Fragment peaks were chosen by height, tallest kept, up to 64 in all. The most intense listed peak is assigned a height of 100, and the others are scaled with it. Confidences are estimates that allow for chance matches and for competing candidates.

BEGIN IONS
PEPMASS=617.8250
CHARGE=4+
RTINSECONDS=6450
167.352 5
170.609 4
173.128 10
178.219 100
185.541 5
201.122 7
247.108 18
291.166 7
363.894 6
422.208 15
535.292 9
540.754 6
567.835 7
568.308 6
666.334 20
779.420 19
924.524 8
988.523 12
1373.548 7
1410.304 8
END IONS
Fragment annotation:
y(3)	291.166
y(4)	422.208
y(5)	535.292
y(9)^2+	568.308
y(6)	666.334
y(7)	779.420
y(16)^2+	988.523
Peptide call: EYSLEEVKELLNK(+114.04)LMLMSGK (0.70); EYSLEEVK(+114.04)ELLNKLMLMSGK (0.20)
Precursor neutral mass: 2467.271 Da

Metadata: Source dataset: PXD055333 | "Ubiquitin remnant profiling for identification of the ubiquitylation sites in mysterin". The analysed material came from Homo sapiens. The digestion used trypsin. Acquisition: HCD on Orbitrap Fusion Lumos.